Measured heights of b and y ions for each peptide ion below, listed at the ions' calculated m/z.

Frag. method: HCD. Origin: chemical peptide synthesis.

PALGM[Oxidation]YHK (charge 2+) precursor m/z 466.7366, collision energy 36
147.113 = 13 [y1]
169.097 = 100 [b2]
282.181 = 7 [b3]
284.172 = 53 [y2]
339.203 = 3 [b4]
382.692 = 3 [y6++]
418.210 = 1 [y7++]
447.235 = 18 [y3]
486.238 = 5 [b5]
594.270 = 4 [y4]
649.301 = 1 [b6]
651.292 = 29 [y5]
764.376 = 24 [y6]
835.413 = 25 [y7]

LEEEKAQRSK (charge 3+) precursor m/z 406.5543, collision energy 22
147.113 = 1 [y1]
243.134 = 22 [b2]
295.174 = 1 [y5++]
359.222 = 4 [y6++]
423.743 = 9 [y7++]
488.265 = 92 [y8++]
518.305 = 1 [y4]
552.786 = 100 [y9++]
589.342 = 3 [y5]

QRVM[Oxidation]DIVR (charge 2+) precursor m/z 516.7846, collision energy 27
175.119 = 50 [y1]
285.167 = 4 [b2]
380.195 = 5 [b6++]
387.271 = 100 [y3]
646.298 = 67 [b5]
748.402 = 6 [y6]
759.382 = 13 [b6]
858.450 = 28 [b7]

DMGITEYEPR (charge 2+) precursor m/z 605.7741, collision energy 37
175.119 = 9 [y1]
247.075 = 53 [b2]
272.172 = 74 [y2]
304.096 = 65 [b3]
397.688 = 1 [y6++]
401.214 = 5 [y3]
417.180 = 2 [b4]
518.228 = 1 [b5]
564.278 = 33 [y4]
693.320 = 21 [y5]
794.368 = 100 [y6]
907.452 = 9 [y7]
964.473 = 50 [y8]